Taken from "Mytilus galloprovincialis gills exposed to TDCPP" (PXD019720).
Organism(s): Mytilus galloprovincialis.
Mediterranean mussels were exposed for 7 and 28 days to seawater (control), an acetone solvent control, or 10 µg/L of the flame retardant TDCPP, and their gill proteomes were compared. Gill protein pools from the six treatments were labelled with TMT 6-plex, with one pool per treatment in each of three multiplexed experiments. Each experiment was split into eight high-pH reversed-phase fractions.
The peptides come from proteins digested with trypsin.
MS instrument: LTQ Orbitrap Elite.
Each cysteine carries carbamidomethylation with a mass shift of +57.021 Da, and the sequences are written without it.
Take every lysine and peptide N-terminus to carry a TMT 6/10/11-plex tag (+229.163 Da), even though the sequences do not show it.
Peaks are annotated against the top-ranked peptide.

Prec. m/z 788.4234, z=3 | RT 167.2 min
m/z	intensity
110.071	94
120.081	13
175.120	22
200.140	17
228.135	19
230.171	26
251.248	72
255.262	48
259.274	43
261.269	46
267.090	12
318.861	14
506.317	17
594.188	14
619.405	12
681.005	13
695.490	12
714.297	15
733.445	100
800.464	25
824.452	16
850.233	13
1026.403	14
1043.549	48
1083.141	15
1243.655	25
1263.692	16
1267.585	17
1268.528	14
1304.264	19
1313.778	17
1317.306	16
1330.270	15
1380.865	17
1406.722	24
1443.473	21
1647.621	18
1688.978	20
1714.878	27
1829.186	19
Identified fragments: y1 at 175.120 | y7 at 800.464 | y9 at 1043.549 | y11 at 1243.655 | y12 at 1406.722 | b2 at 506.317 | b3 at 619.405 | b5 at 733.445 | int. IGG at 228.135 | imm H at 110.071 | intact tag at 230.171
Peptide candidates:
- YIIGGHSYSLQDIENGVLR (90%)
PTMs: only the fixed ones
Chemical formula: C103[13C]4H168N27[15N]O32
Share of listed intensity explained: 40%
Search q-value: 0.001
Protein match: DEP domain-containing protein (MGAL_10B033962, A0A8B6E0F9)
Position in protein: 364-382
Organism: Mytilus galloprovincialis
Observed mass: 2362.248 Da
Order not shown by the fragments: Y1-I2, H6-S7, S9-L10, Q11-D12, I13-L18